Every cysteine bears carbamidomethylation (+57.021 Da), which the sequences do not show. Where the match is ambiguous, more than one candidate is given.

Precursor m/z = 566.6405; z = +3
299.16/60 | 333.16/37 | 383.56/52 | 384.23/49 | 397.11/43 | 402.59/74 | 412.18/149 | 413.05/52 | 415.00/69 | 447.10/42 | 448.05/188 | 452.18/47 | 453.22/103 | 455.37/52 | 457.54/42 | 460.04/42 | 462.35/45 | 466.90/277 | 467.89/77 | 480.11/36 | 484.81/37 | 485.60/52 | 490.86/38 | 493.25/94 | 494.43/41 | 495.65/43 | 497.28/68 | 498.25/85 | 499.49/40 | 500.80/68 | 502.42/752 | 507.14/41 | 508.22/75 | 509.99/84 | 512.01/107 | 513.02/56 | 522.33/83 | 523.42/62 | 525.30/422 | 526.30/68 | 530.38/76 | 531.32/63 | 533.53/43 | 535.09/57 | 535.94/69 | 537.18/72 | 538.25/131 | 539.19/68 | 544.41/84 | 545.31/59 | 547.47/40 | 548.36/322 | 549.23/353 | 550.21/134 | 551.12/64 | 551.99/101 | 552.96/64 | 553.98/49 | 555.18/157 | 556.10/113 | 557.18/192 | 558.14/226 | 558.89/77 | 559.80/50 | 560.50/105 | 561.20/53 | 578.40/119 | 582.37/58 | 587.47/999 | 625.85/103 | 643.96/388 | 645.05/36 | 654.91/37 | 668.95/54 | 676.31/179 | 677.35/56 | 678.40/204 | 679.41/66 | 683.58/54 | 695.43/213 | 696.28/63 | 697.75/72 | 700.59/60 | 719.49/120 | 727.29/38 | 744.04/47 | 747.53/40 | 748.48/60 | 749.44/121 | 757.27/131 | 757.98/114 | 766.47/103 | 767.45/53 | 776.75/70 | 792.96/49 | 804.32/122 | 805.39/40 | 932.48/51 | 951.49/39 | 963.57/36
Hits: {"ALNLLGLAQQDLDEGK": "99%"}
Mods: none
Formula: C73H124N20O26
Theoretical neutral mass: 1696.8996 Da
Precursor mass error: +0.1 ppm
Intensity explained: 47%
Cleavages seen: 12 of 15
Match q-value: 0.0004
Termini: one end was not made by the enzyme
Stretches of unproven order: A1-L2, E14-K16
Explained peaks:
299.16  b3
333.16  y3
412.18  b4
413.05  b4 isotope
448.05  y4 or b9++
466.90  y8++
502.42  y9++
512.01  b10++
525.30  b5
526.30  b5 isotope
561.20  y5
578.40  y11-H2O++
582.37  b6
587.47  y11++
625.85  b12++
643.96  y12++
676.31  y6
678.40  b7-NH3
679.41  b7-NH3 isotope
695.43  b7
696.28  b7 isotope
757.27  y14++
766.47  b8
804.32  y7
805.39  y7 isotope
932.48  y8

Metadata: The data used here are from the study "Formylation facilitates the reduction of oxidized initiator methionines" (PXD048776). This one is from Escherichia coli. Recorded for this sample: method: C18 nanoLC, Orbitrap Fusion Lumos, positive mode, DDA CID. Digestion of the proteins employed trypsin. Fragmentation: CID. Fragment tolerance: 0.5 m/z.